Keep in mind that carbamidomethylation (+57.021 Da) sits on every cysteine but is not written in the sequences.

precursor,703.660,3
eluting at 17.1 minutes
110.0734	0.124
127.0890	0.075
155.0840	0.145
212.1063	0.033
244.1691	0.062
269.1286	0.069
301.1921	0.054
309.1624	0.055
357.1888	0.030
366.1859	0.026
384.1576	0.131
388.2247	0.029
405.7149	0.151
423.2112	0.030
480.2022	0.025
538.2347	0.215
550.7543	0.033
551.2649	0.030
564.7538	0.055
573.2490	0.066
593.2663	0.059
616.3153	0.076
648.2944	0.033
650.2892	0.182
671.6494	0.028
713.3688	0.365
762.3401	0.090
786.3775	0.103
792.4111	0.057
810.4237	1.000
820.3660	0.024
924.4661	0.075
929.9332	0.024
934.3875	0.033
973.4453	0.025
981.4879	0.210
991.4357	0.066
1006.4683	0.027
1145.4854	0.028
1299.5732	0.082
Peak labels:
810.42  y10
713.37  y9
538.23  b7
981.49  y12
650.29  b17++
405.71  y10++
155.08  b2
384.16  internal PGGGN[Deamidated]
110.07  imm. H
786.38  y20++
1299.57  b17
616.32  y8
924.47  y11
127.09  a2
269.13  internal GNP
991.44  b14
244.17  y2
593.27  b16++
792.41  y10-H2O
564.75  b15++
309.16  b4
301.19  y3
212.11  internal NP
551.26  y13-NH3++
357.19  y9++
388.22  y4
1006.47  y26++
366.19  b5
820.37  b11
Candidate sequences:
1) PGPGGGN[Deamidated]GGPAGGGHGNPPGGGGSGPK (confidence 99%)
Calculated monoisotopic mass: 2107.9420 Da | Intensity explained: 90% | Cleavages seen: 15 of 26 | Source protein: Voltage-gated potassium channel subunit beta-3 (KCNAB3, O43448) | Location: 26-52

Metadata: The sample under study is from Homo sapiens. Digest: trypsin. These are HCD spectra.